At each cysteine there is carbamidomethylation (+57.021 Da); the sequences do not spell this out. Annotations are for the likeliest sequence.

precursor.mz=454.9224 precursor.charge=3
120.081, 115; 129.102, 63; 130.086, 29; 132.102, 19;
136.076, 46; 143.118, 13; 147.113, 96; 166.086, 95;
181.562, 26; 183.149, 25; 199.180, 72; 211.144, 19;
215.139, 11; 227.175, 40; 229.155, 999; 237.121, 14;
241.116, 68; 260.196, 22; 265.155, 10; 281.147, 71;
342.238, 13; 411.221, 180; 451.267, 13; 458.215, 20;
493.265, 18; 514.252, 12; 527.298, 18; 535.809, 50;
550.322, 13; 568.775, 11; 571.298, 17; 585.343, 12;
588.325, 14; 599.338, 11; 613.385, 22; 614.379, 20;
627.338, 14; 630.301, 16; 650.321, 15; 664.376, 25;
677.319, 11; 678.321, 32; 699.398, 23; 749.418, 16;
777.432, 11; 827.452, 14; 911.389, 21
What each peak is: y1+ at 166.086, y2+ at 265.155, b3+ at 458.215, b4+ at 571.298, b5+ at 699.398, b6+ at 827.452, b8++ at 493.265, b10++ at 599.338, Imm-F at 120.081
Top hit: WRDIKQTGIVF (prob. 90%)
Precursor mass error: -0.1 ppm; Share of listed intensity explained: 13%; Backbone bonds with an ion: 7 of 10; Source protein: Reticulon-1 (RTN1, Q16799); Organism: Homo sapiens

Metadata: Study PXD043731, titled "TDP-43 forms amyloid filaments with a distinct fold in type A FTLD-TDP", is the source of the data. The biological source of the sample is Homo sapiens. Enzyme used for proteolysis: chymotrypsin. Fragmentation was carried out by HCD, with Orbitrap Eclipse as the instrument.